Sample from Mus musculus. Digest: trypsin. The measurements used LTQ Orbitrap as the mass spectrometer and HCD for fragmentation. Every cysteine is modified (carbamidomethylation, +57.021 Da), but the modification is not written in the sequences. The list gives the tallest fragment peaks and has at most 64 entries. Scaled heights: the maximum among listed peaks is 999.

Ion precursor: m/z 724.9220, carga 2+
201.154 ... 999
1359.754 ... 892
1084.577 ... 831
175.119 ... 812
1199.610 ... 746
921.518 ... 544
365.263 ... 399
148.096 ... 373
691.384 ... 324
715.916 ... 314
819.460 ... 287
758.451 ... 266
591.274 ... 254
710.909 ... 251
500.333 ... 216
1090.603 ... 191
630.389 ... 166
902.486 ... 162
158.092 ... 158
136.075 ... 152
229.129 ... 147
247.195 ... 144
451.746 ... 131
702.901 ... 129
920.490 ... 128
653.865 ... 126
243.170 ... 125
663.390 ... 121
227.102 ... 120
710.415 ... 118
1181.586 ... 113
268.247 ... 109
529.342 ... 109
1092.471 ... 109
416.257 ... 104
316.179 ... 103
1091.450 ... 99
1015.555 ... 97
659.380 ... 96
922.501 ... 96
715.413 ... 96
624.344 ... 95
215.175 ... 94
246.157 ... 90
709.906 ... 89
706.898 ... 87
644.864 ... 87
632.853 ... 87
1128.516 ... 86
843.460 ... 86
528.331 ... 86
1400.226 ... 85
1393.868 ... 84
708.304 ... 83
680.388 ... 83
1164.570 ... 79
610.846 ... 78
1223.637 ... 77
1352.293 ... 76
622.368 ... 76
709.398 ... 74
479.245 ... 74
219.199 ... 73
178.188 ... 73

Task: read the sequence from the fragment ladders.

Converting the precursor at m/z 724.9220 (2+) to neutral mass gives 1447.829 Da.

Beginning at water plus a proton (19.018), read the y ions from the C-terminus:
y1 175.119: +156.101 = R
y2 246.157: +71.038 = A
y4 416.257: +170.100 = a gap that could be A + V, or G + L/I
y5 529.342: +113.085 = L/I
y6 630.389: +101.047 = T
y7 758.451: +128.062 = Q
y8 921.518: +163.067 = Y
y9 1084.577: +163.059 = Y
y10 1199.610: +115.033 = D
y11 1359.754: +160.144 = K(+32.06)
From the final y ion to the full peptide (MH+): 89.08 = G with the terminal +32.06

b series, read from the N-terminus, starting from a proton (1.007):
b ion 365.263: +364.256 = a gap that this step does not resolve
b ion 528.331: +163.068 = Y
b ion 691.384: +163.053 = Y
b ion 819.460: +128.076 = Q
b ion 920.490: +101.030 = T
b ion 1090.603: +170.113 = a gap that could be A + V, or G + L/I
The last b ion falls 340.22 short of MH+ minus water, which corresponds to a gap that this step does not resolve

From b 1090.603, y 416.257 and the neutral mass: 57.02 = G
From b 1090.603, y 246.157 and the neutral mass: 113.08 = L/I

The spectrum matches [+32.0564]-GK[+32.0564]DYYQTLGLAR, whose calculated mass is 1447.827 Da. These steps cannot tell L from I.

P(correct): 90%
Peak assignments:
ion	m/z
imm. Y	136.08
y1-NH3	158.09
y1	175.12
y2-NH3	229.13
y2	246.16
b3	365.26
y4	416.26
b7-H2O 2+	451.75
a4	500.33
b4	528.33
y5	529.34
y6	630.39
a5	663.39
y11 2+	680.39
b5	691.38
parent-H2O 2+	715.92
y7	758.45
b6	819.46
b7-H2O	902.49
b7	920.49
y8	921.52
b8-H2O	1015.56
y9	1084.58
b9	1090.60
y10-H2O	1181.59
y10	1199.61
y11	1359.75